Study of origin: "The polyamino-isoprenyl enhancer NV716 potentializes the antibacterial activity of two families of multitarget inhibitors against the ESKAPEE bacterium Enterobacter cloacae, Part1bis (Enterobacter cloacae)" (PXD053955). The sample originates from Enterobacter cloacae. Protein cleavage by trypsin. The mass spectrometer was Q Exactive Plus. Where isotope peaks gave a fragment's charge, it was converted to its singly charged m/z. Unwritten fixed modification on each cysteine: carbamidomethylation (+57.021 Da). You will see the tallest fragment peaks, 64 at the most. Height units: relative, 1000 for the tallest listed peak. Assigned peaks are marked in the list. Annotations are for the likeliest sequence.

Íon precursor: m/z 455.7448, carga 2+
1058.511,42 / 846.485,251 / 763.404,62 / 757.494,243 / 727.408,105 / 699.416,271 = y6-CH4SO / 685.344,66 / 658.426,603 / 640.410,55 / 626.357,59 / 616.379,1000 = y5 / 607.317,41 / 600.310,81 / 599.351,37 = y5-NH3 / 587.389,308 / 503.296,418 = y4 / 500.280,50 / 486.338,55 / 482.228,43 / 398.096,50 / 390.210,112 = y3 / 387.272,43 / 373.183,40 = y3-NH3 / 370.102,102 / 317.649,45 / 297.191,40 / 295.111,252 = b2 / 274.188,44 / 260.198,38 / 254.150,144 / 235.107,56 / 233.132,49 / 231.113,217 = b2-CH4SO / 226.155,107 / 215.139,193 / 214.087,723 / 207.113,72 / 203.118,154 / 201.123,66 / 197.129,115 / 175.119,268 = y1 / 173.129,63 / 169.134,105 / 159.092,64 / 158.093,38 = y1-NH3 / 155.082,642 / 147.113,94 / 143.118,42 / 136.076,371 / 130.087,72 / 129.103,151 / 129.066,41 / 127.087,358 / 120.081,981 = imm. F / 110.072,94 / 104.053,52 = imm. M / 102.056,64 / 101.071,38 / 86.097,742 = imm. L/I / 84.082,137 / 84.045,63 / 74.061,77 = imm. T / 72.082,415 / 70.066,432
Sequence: FM[Oxidation]IINTR, near certain, 99%
Calculated mass: 909.4742 Da
Backbone bonds with an ion: 4 of 6
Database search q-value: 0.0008
Protein match: DEAD/DEAH box helicase family protein (HWQ14_10605, A0A7H8UE78)
Residues: 764-770
Organism: Enterobacter cloacae
Order not fixed by the main ion series: F1-M2, N5-T6